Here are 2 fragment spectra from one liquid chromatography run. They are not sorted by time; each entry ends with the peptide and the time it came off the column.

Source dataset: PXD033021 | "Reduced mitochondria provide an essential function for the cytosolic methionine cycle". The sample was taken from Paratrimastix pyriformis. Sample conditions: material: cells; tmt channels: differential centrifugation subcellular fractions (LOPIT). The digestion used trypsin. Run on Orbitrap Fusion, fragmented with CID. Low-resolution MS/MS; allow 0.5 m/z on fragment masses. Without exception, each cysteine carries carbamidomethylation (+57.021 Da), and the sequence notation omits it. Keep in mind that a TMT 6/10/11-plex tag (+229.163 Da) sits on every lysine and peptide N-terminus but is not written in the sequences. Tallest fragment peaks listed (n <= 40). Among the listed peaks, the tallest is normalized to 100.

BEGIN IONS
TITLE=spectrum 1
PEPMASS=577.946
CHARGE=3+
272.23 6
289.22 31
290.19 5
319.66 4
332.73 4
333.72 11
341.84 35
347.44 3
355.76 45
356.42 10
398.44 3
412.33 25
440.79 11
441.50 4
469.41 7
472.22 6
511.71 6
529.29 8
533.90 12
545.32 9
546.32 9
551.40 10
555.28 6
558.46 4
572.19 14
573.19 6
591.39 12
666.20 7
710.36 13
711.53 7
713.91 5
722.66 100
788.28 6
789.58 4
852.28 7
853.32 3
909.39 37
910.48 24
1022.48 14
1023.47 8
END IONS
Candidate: AGNTHLGGEDFDNR (0.99)
Ion assignments: y2 = 289.22, y4 = 551.40, y5 = 666.20, y5++ = 333.72, y7 = 852.28, y8 = 909.39, y9 = 1022.48, y9++ = 511.71, b3 = 472.22, b5 = 710.36, b5++ = 355.76, b6++ = 412.33, b7++ = 440.79, b8++ = 469.41, b9++ = 533.90, b10++ = 591.39, b12++ = 722.66, y2-NH3 = 272.23, b4-H2O = 555.28, a4 = 545.32, parent-H2O+++ = 572.19, b5 isotope = 711.53, y7 isotope = 853.32, y8 isotope = 910.48, y9 isotope = 1023.47
Retention time: 51.7 min

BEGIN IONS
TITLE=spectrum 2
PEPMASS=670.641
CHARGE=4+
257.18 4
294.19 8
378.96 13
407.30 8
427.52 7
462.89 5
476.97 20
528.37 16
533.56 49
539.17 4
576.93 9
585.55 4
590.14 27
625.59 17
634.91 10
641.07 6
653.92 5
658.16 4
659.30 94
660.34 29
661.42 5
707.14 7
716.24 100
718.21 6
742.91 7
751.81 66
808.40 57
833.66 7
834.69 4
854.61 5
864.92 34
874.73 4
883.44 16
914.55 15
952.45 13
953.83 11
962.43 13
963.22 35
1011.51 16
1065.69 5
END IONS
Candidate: QVAMPPVLLAPIRPDIVHFVHT (0.99)
Ion assignments: y2 = 257.18, y12++ = 716.24, y13++ = 751.81, y14+++ = 539.17, y15++ = 864.92, y15+++ = 576.93, y19+++ = 718.21, b3 = 528.37, b4 = 659.30, b5++ = 378.96, b7 = 952.45, b7++ = 476.97, b8 = 1065.69, b9++ = 590.14, b10++ = 625.59, b13++ or y14++ = 808.40, y17-H2O++ or y17-NH3++ = 953.83, y18++ or b17-H2O++ = 1011.51, b4 isotope = 660.34
Retention time: 141.6 min